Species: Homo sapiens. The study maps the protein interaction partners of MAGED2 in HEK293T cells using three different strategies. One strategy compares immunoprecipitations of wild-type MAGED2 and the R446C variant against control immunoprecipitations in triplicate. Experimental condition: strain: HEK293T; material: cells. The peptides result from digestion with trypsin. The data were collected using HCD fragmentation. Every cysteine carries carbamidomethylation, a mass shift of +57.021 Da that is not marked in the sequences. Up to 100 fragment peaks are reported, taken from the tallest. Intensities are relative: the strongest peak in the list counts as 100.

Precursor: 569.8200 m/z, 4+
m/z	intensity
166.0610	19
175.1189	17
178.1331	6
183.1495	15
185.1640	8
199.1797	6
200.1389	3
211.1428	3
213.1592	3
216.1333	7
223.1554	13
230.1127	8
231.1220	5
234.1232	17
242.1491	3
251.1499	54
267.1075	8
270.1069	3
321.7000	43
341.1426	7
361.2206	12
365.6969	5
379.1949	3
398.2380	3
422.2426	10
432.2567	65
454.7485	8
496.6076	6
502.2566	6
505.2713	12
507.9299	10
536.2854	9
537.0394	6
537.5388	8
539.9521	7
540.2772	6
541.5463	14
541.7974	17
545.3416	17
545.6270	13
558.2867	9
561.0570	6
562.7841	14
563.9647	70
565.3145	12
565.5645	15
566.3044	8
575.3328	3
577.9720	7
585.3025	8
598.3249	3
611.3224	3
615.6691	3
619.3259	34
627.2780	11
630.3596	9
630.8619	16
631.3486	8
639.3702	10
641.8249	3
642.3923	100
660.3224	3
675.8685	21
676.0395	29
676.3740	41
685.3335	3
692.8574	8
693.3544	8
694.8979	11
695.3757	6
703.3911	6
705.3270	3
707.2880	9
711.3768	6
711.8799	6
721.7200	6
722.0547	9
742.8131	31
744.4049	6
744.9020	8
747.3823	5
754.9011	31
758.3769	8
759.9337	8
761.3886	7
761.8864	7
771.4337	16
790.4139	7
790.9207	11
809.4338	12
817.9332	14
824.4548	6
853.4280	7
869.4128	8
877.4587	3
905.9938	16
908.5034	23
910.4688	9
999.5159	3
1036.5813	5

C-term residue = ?
Residue: arginine (R).

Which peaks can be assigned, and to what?
175.12 [y1+ +R]; 361.22 [y3+ +SV]; 432.26 [y4+ +A]; 545.34 [y5+ +I]; 642.39 [y6+ +P]; 321.70 [y6++]; 771.43 [y7+ +E]; 908.50 [y8+ +H]; 454.75 [y8++]; 1036.58 [y9+ +K]; 575.33 [y10++ +I]; 639.37 [y11++ +Q]; 703.39 [y12++ +Q]; 759.93 [y13++ +L]; 824.45 [y14++ +E]; 905.99 [y15++ +Y]; 676.04 [y17+++ +SK]; 721.72 [y18+++ +H]; 541.55 [y18++++]; 251.15 [b2+ +LH]; 758.38 [b6+]; 999.52 [b8+ +LQ]; 817.93 [b13++]; 545.63 [b13+++]; 577.97 [b14+++ +P]; 615.67 [b15+++ +I]; 630.36 [y11-H2O++]; 630.86 [y11-NH3++]; 694.90 [y12-NH3++]; 611.32 [b5-H2O+]; 675.87 [b11-H2O++]; 676.37 [b11-NH3++]; 744.40 [b12-H2O++]; 744.90 [b12-NH3++]; 809.43 [b13-NH3++]; 223.16 [a2+]; 565.31 [prec-H2O++++]; 565.56 [prec-NH3++++]; 183.15 [internal-PI-CO]; 211.14 [internal-PI]; 216.13 [internal-SK]; 242.15 [internal-LQ]; 267.11 [internal-HE]; 379.19 [internal-SKY]; 541.80 [y18++++ isotope]; 722.05 [y18+++ isotope]

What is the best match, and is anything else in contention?
LHSKYELQQIKHEPIASVR
Probability correct: 99%
Competing matches: none close